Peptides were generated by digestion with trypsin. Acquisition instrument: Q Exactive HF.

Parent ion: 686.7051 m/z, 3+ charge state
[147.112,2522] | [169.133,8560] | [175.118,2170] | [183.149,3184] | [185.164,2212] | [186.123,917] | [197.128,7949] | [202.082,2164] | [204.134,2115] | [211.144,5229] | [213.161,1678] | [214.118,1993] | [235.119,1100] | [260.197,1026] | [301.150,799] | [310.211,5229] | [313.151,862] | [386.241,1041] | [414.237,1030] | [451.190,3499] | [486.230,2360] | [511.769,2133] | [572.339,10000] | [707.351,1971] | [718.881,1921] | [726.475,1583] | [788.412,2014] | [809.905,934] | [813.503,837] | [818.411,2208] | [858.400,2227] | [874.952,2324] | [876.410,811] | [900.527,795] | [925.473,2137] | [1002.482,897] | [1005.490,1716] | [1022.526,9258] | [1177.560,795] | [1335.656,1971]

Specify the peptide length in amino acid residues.
19 amino acid residues.

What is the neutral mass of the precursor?
It comes to 2057.093 Da, via (m/z − 1.00728) × 3.

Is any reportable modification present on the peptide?
No, none to report.

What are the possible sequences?
IPVISNVNAQPHTDPNTIK (0.99)

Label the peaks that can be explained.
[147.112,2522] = y1 | [169.133,8560] = internal PV-CO | [175.118,2170] = ? | [183.149,3184] = a2 | [185.164,2212] = internal VI-CO | [186.123,917] = internal NV-CO | [197.128,7949] = internal PV | [202.082,2164] = internal SN | [204.134,2115] = ? | [211.144,5229] = b2 | [213.161,1678] = internal VI | [214.118,1993] = internal NV | [235.119,1100] = internal PH | [260.197,1026] = y2 | [301.150,799] = internal SNV | [310.211,5229] = b3 | [313.151,862] = internal PNT | [386.241,1041] = ? | [414.237,1030] = internal VISN | [451.190,3499] = internal PHTD | [486.230,2360] = ? | [511.769,2133] = y9++ | [572.339,10000] = y5 | [707.351,1971] = ? | [718.881,1921] = ? | [726.475,1583] = ? | [788.412,2014] = y7 | [809.905,934] = y15-NH3++ | [813.503,837] = ? | [818.411,2208] = y15++ | [858.400,2227] = ? | [874.952,2324] = y16++ | [876.410,811] = ? | [900.527,795] = ? | [925.473,2137] = y8 | [1002.482,897] = ? | [1005.490,1716] = y9-NH3 | [1022.526,9258] = y9 | [1177.560,795] = ? | [1335.656,1971] = y12

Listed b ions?
b2 and b3.

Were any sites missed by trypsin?
The peptide contains none.

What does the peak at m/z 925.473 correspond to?
At m/z 925.473 the ion is y8, which denotes the last 8 residues (HTDPNTIK), charge 1+.